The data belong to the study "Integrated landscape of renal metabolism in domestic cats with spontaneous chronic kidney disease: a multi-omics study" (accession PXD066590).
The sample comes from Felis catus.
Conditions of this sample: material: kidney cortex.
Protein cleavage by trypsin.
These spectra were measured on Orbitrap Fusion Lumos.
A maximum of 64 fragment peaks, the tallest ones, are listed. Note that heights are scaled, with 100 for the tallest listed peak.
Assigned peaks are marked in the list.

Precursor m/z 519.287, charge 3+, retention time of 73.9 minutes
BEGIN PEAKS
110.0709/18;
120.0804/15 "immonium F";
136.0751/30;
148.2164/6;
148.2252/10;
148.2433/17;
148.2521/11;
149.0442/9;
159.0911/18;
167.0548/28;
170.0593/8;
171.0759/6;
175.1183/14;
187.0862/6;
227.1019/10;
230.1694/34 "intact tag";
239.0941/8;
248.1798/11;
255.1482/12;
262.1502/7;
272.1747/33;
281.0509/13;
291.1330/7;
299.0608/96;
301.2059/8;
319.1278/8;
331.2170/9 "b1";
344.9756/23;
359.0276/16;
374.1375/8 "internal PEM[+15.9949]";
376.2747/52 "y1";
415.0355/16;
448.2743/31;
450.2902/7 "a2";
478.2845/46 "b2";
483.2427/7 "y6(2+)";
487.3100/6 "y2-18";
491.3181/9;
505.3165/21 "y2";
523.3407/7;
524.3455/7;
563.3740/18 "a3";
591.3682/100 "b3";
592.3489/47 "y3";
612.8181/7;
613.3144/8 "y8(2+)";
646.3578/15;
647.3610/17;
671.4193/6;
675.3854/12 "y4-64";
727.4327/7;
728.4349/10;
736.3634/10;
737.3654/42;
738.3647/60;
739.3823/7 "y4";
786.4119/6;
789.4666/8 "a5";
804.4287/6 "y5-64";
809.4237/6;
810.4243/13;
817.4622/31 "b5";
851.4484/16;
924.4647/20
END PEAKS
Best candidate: [+229.1629]-TFLPEM[+15.9949]SEK[+229.1629], probability 0.99
Modified residues: a TMT 6/10/11-plex tag on the N-terminus, oxidation on M6 and a TMT 6/10/11-plex tag on K9 | Monoisotopic mass: 1554.8369 Da | Explained intensity: 38% | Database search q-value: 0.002 | Protein: NADH dehydrogenase [ubiquinone] 1 alpha subcomplex subunit 10, mitochondrial (NDUFA10, A0ABI7X5N5) | Residues: 244-252 | Measured neutral mass: 1554.839 Da